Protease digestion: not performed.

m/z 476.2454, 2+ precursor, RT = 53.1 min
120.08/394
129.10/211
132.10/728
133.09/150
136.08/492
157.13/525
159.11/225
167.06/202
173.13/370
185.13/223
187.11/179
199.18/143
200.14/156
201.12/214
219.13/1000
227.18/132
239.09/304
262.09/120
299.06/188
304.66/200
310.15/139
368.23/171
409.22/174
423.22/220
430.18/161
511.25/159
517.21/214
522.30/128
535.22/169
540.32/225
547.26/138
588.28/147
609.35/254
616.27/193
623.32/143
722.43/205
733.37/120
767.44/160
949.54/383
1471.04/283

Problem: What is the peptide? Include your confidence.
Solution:
* SVM(ox)NSVVSL (almost certain)

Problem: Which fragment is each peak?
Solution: {"y1": 132.10, "y2": 219.13, "b2": 187.11, "b5": 535.22, "y2-H2O": 201.12, "b4-H2O": 430.18, "b5-H2O": 517.21, "b6-H2O": 616.27, "a2": 159.11}

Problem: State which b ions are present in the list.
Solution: b2 and b5.

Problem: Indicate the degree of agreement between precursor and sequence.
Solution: Taking 476.2444 as the calculated m/z, the error equals +2.1 ppm.

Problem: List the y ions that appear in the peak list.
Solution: y1 and y2.

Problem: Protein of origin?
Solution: Eukaryotic translation initiation factor 3 subunit M (EIF3M, Q7L2H7), residues 62 to 70.